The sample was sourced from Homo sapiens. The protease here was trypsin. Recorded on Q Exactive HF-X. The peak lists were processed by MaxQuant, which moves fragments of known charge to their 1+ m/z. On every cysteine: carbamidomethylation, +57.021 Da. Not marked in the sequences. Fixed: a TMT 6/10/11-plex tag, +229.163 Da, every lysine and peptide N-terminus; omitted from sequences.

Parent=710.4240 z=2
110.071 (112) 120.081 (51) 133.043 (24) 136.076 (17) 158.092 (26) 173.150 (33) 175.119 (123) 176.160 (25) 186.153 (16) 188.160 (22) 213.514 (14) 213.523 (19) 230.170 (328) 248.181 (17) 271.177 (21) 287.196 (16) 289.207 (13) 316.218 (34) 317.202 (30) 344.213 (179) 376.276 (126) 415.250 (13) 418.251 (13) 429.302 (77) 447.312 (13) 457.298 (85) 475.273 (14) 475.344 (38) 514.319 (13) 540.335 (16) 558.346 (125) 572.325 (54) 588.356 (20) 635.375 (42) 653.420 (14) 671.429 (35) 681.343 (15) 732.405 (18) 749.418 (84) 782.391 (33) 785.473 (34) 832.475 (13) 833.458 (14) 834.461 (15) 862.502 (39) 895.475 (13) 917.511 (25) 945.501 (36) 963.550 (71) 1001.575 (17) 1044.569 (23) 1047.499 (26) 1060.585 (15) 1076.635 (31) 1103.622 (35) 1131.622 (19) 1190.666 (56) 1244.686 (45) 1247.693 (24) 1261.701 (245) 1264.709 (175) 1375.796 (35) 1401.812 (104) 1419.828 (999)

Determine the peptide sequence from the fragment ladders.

The precursor has m/z 710.4240 and charge 2+, which gives a neutral mass of 1418.833 Da.

y series, C-terminal end first, starting from the mass of water plus a proton (19.018):
y1 376.276: +357.258 = K(+229.16)
y2 475.344: +99.068 = V
y3 635.375: +160.031 = C(+57.02)
y4 749.418: +114.043 = N
y5 862.502: +113.084 = L/I
y6 963.550: +101.048 = T
y7 1076.635: +113.085 = L/I
The whole peptide (MH+) lies 343.21 above the last y ion, matching N with the terminal +229.16

We read the b series from the N-terminus, starting from a proton (1.007):
b1 344.213: +343.206 = N with the terminal +229.16
b2 457.298: +113.085 = L/I
b3 558.346: +101.048 = T
b4 671.429: +113.083 = L/I
b5 785.473: +114.044 = N
b6 945.501: +160.028 = C(+57.02)
b7 1044.569: +99.068 = V
Last b -> MH+ - H2O (whole peptide): 357.26 = K(+229.16)

matched_peptide = NITINCVK; calculated_mass = 1418.832 Da. The masses do not tell L from I, so that choice is not read from the ladders.

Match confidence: near certain, 99%
Explained peaks: 376.276 [y1] | 475.344 [y2] | 635.375 [y3] | 749.418 [y4] | 862.502 [y5] | 963.550 [y6] | 1076.635 [y7] | 344.213 [b1] | 457.298 [b2] | 558.346 [b3] | 671.429 [b4] | 785.473 [b5] | 945.501 [b6] | 1044.569 [b7] | 540.335 [b3-H2O] | 653.420 [b4-H2O] | 316.218 [a1] | 429.302 [a2] | 917.511 [a6] | 133.043 [imm C(cam)] | 230.170 [tag ion]